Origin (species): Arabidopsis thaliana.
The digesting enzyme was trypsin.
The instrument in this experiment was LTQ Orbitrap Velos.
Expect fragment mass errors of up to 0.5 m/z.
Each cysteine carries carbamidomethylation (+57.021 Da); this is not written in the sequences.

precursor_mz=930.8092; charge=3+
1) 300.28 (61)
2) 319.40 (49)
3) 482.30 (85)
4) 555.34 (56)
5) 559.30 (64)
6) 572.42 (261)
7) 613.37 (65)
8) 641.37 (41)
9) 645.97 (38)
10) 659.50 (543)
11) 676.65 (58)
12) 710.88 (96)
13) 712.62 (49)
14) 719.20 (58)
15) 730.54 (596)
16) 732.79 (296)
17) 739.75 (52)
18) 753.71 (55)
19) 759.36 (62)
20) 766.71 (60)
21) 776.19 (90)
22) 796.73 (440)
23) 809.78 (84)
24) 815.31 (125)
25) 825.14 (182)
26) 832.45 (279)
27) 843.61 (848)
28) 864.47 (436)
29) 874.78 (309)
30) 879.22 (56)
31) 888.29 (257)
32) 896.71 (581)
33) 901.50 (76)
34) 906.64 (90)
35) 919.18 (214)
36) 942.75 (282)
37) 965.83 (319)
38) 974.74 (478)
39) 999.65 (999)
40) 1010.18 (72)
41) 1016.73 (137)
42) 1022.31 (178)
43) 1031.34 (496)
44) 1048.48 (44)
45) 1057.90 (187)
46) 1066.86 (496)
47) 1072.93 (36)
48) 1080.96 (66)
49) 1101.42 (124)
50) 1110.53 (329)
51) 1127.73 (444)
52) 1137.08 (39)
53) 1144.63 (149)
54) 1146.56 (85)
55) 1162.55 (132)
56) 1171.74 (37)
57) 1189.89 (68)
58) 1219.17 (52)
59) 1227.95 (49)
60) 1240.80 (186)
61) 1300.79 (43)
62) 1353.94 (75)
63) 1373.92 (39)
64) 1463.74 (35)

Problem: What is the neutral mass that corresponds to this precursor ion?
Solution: The neutral mass is 2789.406 Da, from (m/z − 1.00728) × 3.

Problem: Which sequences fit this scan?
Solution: EAPSDMQCKDKFLLQGVIASPGVTAK (99%)

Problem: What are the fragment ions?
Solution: 999.65 y11; 843.61 y9; 730.54 y8; 896.71 b15²⁺; 659.50 y7; 1066.86 b19²⁺; 1031.34 b18²⁺; 974.74 b17²⁺; 1127.73 y12; 864.47 y24³⁺; 1110.53 b20²⁺; 965.83 b17-H2O²⁺; 942.75 y10; 832.45 b14²⁺; 572.42 y6; 888.29 y25³⁺ or b15-NH3²⁺; 1057.90 b19-H2O²⁺; 1240.80 y13; 825.14 b23³⁺; 1022.31 b18-H2O²⁺; 1016.73 y19²⁺; 1162.55 b10; 815.31 y16²⁺; 1101.42 b20-H2O²⁺; 776.19 b13²⁺; 1146.56 y21²⁺; 482.30 b5-H2O; 901.50 b8-H2O; 1353.94 y14; 1080.96 y20²⁺; 613.37 b6-H2O; 759.36 b7; 319.40 y3; 641.37 y7-H2O; 645.97 b11²⁺